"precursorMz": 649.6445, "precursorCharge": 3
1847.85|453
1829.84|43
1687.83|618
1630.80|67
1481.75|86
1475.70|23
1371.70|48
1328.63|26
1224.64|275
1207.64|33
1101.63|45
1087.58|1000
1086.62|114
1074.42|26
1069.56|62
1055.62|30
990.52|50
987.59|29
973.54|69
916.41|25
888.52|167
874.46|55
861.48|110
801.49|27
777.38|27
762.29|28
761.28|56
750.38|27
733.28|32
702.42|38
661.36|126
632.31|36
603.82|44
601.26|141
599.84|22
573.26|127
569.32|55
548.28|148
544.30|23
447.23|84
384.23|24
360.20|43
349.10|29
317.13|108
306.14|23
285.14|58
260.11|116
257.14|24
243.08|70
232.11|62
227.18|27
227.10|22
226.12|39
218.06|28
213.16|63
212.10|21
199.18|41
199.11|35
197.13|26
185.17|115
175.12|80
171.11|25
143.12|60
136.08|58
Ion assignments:
* 175.12 = y1
* 360.20 = y4
* 447.23 = y5
* 548.28 = y6
* 661.36 = y7
* 861.48 = y9
* 990.52 = y10
* 1087.58 = y11
* 1224.64 = y12
* 1371.70 = y13
* 750.38 = y14(2+)
* 1630.80 = y15
* 1687.83 = y16
* 1847.85 = y17
* 260.11 = b2
* 317.13 = b3
* 1069.56 = y11-H2O
* 603.82 = y12-H2O(2+)
* 1481.75 = y14-H2O
* 1829.84 = y17-H2O
* 232.11 = a2
* 199.11 = int. PE-CO
* 199.18 = int. IL-CO
* 218.06 = int. C[+57.0215]G
* 227.10 = int. PE
* 227.18 = int. IL
* 257.14 = int. FH-CO
* 285.14 = int. FH
* 349.10 = int. C[+57.0215]GM
Top candidate: VC[+57.0215]GMQFHPESILTSGGAR
Confidence in the match: almost certain
Also possible: none found
PTMs: carbamidomethylation on C2
Theoretical neutral mass: 1945.9139 Da
Mass error: -1.1 ppm
Cleavages seen: 14 of 17
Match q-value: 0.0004
Measured neutral mass: 1945.912 Da

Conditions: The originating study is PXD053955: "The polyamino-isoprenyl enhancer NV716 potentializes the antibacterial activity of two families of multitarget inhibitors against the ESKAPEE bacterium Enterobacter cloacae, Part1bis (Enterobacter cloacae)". organism=Enterobacter cloacae. Sample conditions: strain: ATCC 23355; material: cell lysate; extract: streptavidin enrichment of click-labelled proteins. Peptides were generated by digestion with trypsin. Tandem mass spectra were obtained on Q Exactive Plus. Fragment m/z values are singly charged equivalents where a charge could be assigned, and as recorded otherwise.